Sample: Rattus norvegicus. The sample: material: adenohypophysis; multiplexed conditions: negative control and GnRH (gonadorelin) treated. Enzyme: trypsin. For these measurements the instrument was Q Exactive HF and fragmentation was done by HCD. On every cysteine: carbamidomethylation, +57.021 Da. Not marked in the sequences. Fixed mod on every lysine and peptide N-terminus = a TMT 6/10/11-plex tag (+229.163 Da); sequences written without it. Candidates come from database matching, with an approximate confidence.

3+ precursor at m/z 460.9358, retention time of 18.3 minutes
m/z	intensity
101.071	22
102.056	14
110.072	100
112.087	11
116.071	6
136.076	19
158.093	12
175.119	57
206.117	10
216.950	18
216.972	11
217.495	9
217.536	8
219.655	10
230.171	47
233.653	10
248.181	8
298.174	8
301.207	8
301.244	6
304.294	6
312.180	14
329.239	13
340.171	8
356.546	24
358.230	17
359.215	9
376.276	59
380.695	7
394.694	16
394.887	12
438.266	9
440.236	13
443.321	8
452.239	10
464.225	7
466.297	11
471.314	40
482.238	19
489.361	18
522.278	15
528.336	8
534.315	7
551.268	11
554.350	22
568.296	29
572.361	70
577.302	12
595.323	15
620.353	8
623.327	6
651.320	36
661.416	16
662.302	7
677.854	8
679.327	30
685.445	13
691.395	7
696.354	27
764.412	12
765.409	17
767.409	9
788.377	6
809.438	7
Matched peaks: 101.071 = immonium Q | 110.072 = immonium H | 112.087 = immonium R-NH3 | 158.093 = y1-NH3 | 175.119 = y1 | 230.171 = cleaved tag | 301.207 = b1 | 312.180 = y2 | 340.171 = y5-NH3²⁺ | 358.230 = b2 | 440.236 = y3 | 443.321 = a3 | 471.314 = b3 | 551.268 = y4-NH3 | 554.350 = b4-H2O | 568.296 = y4 | 572.361 = b4 | 679.327 = y5-NH3 | 685.445 = b5 | 696.354 = y5 | 809.438 = y6
Plausible peptides:
  AGLTLQQQHR - 0.99
Modifications: only the fixed ones; Molecular formula: C56[13C]4H102N19[15N]O17; Calculated mass: 1379.7836 Da; Precursor mass error: +1.4 ppm; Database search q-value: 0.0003; From protein: Estrogen receptor (Esr1, P06211); Residues: 498-507; Protein's organism: Rattus norvegicus; Observed mass: 1379.786 Da; Residues the ladder does not order: none